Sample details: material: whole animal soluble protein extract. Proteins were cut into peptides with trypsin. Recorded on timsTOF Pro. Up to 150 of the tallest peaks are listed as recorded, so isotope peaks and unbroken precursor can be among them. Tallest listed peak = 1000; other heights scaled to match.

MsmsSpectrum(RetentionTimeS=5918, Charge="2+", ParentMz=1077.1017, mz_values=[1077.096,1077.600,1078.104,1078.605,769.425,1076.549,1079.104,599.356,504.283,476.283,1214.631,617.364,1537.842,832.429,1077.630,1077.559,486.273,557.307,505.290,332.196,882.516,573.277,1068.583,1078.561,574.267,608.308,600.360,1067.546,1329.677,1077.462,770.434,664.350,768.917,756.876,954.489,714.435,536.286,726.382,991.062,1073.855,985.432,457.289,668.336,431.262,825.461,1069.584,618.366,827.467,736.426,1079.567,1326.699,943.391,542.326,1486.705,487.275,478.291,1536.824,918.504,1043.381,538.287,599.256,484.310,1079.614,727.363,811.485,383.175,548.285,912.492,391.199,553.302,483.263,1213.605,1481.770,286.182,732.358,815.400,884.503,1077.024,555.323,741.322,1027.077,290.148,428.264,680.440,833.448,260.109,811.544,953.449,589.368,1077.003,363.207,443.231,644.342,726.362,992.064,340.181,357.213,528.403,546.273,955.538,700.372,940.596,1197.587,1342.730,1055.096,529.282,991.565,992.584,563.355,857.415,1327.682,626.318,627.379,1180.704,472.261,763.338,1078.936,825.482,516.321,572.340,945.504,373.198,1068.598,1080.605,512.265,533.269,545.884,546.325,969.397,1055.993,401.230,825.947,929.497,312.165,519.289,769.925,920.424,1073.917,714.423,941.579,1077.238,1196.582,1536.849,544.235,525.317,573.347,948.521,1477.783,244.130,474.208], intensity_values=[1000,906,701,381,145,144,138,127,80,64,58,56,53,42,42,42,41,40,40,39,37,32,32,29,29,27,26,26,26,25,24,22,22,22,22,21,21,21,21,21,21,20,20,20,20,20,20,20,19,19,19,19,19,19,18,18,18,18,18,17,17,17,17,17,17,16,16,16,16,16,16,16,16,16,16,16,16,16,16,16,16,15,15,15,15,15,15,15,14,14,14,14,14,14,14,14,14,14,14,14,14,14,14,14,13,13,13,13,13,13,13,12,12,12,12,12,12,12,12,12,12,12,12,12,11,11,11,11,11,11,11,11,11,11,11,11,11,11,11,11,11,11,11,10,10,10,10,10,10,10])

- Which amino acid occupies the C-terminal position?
  Arginine (R)

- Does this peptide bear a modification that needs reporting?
  No, none to report.

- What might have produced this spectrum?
  TAAFLLPILHMIFQEGPVR
Confidence: 99%

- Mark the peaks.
  244.130 is b3, 290.148 is int AAF, 332.196 is int AFL, 391.199 is b4, 428.264 is y4, 476.283 is a5, 486.273 is b5-H2O, 487.275 is b5-H2O isotope, 504.283 is b5, 505.290 is b5 isotope, 557.307 is y5, 589.368 is a6, 599.356 is b6-H2O, 600.360 is b6-H2O isotope, 617.364 is b6, 618.366 is b6 isotope, 668.336 is y6-NH3, 714.423 is b7, 768.917 is y13++, 815.400 is y7-NH3, 825.461 is y14++, 832.429 is y7, 940.596 is b9, 945.504 is y8, 955.538 is y16++, 991.062 is y17++, 991.565 is y17++ isotope, 992.064 is y17++ 2nd isotope, 1068.583 is precursor-NH3++, 1077.096 is precursor++, 1196.582 is y10-NH3, 1197.587 is y10-NH3 isotope, 1213.605 is y10, 1326.699 is y11, 1536.824 is y13